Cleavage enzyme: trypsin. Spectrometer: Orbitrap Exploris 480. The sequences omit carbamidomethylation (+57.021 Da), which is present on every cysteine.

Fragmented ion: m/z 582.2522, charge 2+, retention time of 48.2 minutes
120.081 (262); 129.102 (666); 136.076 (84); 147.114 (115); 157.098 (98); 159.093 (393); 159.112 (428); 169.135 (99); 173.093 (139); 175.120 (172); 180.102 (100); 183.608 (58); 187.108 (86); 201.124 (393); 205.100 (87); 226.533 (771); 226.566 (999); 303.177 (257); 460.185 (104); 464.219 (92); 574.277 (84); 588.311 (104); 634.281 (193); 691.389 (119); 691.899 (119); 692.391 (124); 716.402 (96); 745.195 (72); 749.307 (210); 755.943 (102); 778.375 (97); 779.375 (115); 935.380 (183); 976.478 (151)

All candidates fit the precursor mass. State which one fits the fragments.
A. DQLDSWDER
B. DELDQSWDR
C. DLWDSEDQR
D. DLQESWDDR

DLWDSEDQR, choice C. In terms of matched b and y ions, the counts are 1 for A, 1 for B, 5 for C and 2 for D.

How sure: 99%
Annotated peaks:
imm(W): 159.093
y(1): 175.120
a(2): 201.124
y(2): 303.177
y(5): 634.281
y(6): 749.307
y(7): 935.380